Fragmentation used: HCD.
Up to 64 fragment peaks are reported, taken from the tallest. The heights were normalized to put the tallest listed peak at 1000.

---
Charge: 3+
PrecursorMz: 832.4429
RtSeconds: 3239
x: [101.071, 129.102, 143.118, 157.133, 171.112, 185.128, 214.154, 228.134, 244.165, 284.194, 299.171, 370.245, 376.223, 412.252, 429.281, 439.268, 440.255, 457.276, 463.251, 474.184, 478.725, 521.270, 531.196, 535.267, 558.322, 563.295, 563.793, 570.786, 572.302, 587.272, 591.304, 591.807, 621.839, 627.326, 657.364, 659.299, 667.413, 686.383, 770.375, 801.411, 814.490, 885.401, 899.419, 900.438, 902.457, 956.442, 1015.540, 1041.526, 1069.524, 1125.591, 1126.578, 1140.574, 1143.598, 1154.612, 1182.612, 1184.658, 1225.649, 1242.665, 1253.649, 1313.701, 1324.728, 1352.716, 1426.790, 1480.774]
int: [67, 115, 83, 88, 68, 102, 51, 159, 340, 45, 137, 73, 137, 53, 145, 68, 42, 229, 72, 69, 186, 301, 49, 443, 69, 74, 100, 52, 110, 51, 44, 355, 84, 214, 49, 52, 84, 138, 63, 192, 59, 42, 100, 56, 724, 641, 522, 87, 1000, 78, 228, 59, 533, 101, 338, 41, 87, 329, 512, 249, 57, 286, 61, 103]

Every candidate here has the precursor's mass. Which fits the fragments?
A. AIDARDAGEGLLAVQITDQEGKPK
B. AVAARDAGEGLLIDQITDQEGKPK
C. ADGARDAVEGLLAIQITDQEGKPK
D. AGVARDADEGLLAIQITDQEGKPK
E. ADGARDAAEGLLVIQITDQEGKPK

Answer A: AIDARDAGEGLLAVQITDQEGKPK. Series b and y, matched ions: 27 for A, 13 for B, 13 for C, 15 for D and 14 for E.

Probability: 99%
Peak assignments: 101.071 Imm-Q, 129.102 y(1)-18, 143.118 int GL-28, 157.133 a(2), 171.112 int GL, 185.128 b(2), 228.134 int VQ, 244.165 y(2), 284.194 int GLL, 299.171 int AVQ, 412.252 y(4)-17, 429.281 y(4), 474.184 int TDQE, 478.725 b(10)^2, 535.267 b(11)^2, 558.322 y(5), 563.295 y(10)-18^2, 563.793 y(10)-17^2, 572.302 y(10)^2, 591.807 b(12)^2, 621.839 y(11)^2, 627.326 b(13)^2, 686.383 y(6), 770.375 b(8), 801.411 y(7), 899.419 b(9), 902.457 y(8), 956.442 b(10), 1015.540 y(9), 1041.526 a(11), 1069.524 b(11), 1125.591 y(10)-18, 1126.578 b(22)^2, 1143.598 y(10), 1154.612 a(12), 1182.612 b(12), 1225.649 y(11)-17, 1242.665 y(11), 1253.649 b(13), 1313.701 y(12), 1324.728 a(14), 1352.716 b(14), 1426.790 y(13), 1480.774 b(15)